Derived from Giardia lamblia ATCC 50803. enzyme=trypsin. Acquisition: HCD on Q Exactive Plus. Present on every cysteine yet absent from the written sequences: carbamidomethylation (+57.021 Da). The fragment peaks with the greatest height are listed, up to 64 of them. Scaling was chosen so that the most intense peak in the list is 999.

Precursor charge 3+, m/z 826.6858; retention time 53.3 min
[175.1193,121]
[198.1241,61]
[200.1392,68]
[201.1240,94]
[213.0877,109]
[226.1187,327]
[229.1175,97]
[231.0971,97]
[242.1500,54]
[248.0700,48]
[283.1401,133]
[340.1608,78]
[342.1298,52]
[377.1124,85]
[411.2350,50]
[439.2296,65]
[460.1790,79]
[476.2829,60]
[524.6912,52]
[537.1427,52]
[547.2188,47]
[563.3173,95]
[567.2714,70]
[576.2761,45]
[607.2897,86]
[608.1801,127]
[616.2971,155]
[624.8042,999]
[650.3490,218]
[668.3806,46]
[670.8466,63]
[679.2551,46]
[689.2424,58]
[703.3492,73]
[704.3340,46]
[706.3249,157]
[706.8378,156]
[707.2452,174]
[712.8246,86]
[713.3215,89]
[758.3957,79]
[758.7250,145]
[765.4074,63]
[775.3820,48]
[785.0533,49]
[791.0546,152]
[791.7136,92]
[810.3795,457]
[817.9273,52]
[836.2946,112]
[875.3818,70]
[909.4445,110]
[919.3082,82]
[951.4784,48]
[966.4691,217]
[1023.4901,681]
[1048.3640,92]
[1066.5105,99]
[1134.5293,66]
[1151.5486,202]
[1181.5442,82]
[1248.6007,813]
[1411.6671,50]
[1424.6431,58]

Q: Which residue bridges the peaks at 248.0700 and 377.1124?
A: The gap amounts to 129.0424; the matching residue is glutamate (E) at residue mass 129.0426.

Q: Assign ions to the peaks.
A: y1 = 175.1193; b2 = 248.0700; b3 = 377.1124; y4 = 476.2829; b4 = 537.1427; y5 = 563.3173; b5 = 608.1801; y6 = 650.3490; y7 = 810.3795; y8 = 909.4445; y9 = 966.4691

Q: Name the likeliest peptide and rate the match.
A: {"CSECATATEYPQNGVCSSTTVR": "99%"}

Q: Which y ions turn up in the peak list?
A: y1, y4, y5, y6, y7, y8 and y9.

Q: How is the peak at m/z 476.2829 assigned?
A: For m/z 476.2829, the assignment is y4: the last 4 residues (TTVR), charge 1+.

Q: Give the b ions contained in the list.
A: b2, b3, b4 and b5.

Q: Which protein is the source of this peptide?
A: VSP with INR (GL50803_00113450, A0A644F129, Giardia intestinalis), residues 482 to 503.